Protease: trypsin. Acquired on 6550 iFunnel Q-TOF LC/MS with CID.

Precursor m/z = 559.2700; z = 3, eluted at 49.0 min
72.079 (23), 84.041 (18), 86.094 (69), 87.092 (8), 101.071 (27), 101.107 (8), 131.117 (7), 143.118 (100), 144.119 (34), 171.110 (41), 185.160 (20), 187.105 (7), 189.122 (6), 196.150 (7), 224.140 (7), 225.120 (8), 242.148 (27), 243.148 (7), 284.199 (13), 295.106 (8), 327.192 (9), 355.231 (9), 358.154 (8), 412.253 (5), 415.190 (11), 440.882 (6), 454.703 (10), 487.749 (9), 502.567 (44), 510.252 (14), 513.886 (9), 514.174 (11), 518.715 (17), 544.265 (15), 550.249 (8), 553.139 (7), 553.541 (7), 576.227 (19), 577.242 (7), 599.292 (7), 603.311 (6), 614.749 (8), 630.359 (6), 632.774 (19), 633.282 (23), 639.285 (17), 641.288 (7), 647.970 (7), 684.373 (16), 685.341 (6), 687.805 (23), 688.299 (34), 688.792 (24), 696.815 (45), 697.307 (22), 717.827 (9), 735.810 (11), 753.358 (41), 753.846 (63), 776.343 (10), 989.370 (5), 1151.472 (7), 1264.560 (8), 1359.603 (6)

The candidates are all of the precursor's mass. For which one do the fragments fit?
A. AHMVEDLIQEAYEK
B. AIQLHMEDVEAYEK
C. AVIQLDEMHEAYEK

Option C, AVIQLDEMHEAYEK.

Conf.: confident, 99%
Peak labels:
* 143.118 = a(2)
* 86.094 = imm L/I
* 696.815 = y(11)(2+)
* 502.567 = y(12)(3+)
* 753.358 = y(12)(2+)
* 171.110 = b(2)
* 688.299 = y(11)-NH3(2+)
* 242.148 = IQ internal
* 101.071 = imm Q
* 633.282 = y(10)(2+) M+1
* 687.805 = y(11)-H2O(2+)
* 72.079 = imm V
* 576.227 = y(9)(2+)
* 632.774 = y(10)(2+)
* 518.715 = y(8)(2+)
* 639.285 = y(5)
* 510.252 = y(4)
* 284.199 = b(3)
* 776.343 = y(6)
* 355.231 = IQL internal
* 1264.560 = y(10)
* 101.107 = imm K
* 1151.472 = y(9)
* 412.253 = b(4)